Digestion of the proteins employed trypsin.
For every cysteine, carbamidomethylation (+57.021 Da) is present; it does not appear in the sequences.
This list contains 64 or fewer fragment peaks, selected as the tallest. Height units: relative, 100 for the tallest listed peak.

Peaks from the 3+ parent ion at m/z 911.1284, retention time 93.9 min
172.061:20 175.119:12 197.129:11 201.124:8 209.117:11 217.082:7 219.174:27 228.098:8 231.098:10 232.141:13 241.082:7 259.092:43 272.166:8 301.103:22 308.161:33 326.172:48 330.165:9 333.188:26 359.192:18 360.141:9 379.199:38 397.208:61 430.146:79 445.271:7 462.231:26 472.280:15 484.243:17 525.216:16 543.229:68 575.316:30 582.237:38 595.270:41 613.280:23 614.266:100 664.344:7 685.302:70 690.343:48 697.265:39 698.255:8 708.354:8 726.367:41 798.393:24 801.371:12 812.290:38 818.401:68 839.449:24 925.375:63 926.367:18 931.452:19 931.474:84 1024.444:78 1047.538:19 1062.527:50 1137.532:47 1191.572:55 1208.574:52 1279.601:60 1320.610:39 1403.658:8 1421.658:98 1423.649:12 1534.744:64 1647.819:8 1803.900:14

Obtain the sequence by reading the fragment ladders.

From precursor m/z 911.1284 and charge 3+, the neutral mass comes to 2730.363 Da.

From the C-terminus, the y series, with water plus one proton (19.018) as its origin:
y1 175.119: +156.101 = R
y2 232.141: +57.022 = G
y3 333.188: +101.047 = T
y4 462.231: +129.043 = E
y5 575.316: +113.085 = L/I
y6 690.343: +115.027 = D
y7 818.401: +128.058 = Q
y9 1062.527: +244.126 = a gap consistent with F + P, or L/I + M
y10 1191.572: +129.045 = E
y11 1320.610: +129.038 = E
y12 1421.658: +101.048 = T
y13 1534.744: +113.086 = L/I
y14 1647.819: +113.075 = L/I
Last y -> MH+ (whole peptide): 1083.55 = a gap of unknown composition

The b ladder begins at 1.007 (a proton) and is read from the N-terminus:
b? 326.172: +325.165 = a gap of unknown composition
b? 397.208: +71.036 = A
b? 484.243: +87.035 = S
b? 613.280: +129.037 = E
b? 726.367: +113.087 = L/I
b? 839.449: +113.082 = L/I

From b 839.449, y 1647.819 and the neutral mass: 245.11 = a gap of unknown composition

Partial sequence: [gap 325.165]ASELL[gap 245.11]LLTEE[gap 244.126]QDLETGR. Leu and Ile weigh the same, so both are written L.

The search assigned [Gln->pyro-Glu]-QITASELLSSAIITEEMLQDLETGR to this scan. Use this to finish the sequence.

[Gln->pyro-Glu]-QIT accounts for the 325.165 gap (calc. 325.164).
SSA accounts for the 245.11 gap (calc. 245.101).
ML accounts for the 244.126 gap (calc. 244.125).
The whole peptide comes to 2730.363 Da, against 2730.363 measured.

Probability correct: 0.99
Interpreted peaks: y_1 = 175.12, a_2 = 197.13, internal-LS = 201.12, internal-SE = 217.08, internal-TE = 231.10, y_2 = 232.14, internal-EE-H2O = 241.08, internal-EE = 259.09, b_3-H2O = 308.16, b_3 = 326.17, internal-SEL = 330.17, y_3 = 333.19, internal-LSSA = 359.19, internal-TEE = 360.14, b_4-H2O = 379.20, b_4 = 397.21, y_4 = 462.23, b_5 = 484.24, y_5 = 575.32, b_6-H2O = 595.27, b_6 = 613.28, y_6 = 690.34, b_7-H2O = 708.35, b_7 = 726.37, y_7-NH3 = 801.37, y_7 = 818.40, b_8 = 839.45, y_9 = 1062.53, y_10 = 1191.57, y_11 = 1320.61, y_12-H2O = 1403.66, y_12 = 1421.66, y_13 = 1534.74, y_14 = 1647.82